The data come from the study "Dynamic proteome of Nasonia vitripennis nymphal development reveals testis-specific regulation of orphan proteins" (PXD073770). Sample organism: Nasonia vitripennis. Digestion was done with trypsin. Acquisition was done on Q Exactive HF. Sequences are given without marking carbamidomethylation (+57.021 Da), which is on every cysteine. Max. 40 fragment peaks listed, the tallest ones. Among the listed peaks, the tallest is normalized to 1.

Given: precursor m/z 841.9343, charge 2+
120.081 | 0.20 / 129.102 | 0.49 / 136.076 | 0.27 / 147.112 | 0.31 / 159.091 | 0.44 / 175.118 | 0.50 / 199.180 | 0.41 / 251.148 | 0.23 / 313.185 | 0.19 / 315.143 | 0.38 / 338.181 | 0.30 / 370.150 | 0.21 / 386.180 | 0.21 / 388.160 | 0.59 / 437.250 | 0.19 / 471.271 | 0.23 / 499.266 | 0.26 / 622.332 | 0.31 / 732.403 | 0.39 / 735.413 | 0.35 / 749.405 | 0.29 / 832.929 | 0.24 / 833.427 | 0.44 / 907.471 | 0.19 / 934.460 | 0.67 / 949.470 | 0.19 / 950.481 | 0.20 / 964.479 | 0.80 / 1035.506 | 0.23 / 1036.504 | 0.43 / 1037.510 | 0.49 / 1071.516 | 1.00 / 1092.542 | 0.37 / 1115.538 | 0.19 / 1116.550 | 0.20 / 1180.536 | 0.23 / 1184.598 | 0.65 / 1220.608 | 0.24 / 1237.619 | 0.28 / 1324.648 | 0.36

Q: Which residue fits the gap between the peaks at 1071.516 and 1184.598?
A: Measured gap 113.082 versus residue mass 113.084: a match to leucine or isoleucine (L/I).

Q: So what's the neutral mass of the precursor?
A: 1681.854 Da; that is (m/z − 1.00728) times 2.

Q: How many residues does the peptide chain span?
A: Its length is 15 residues.

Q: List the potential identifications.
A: WGAALLHSDQTTNLR
Certainty: 99%
Lower-ranked matches: none found

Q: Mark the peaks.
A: W immonium 159.091, y1 175.118, int. GAAL 313.185, b3 315.143, int. LHS 338.181, b4 386.180, a5 471.271, b5 499.266, y6 732.403, b7 749.405, precursor-18^2 832.929, precursor-17^2 833.427, y8 934.460, y9 1071.516, y10 1184.598

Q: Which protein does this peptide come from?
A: non-specific serine/threonine protein kinase (A0A7M7LTR7), residues 959 to 973 (other genes whose proteins hold it: 4).

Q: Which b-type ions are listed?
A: b3, b4, b5 and b7.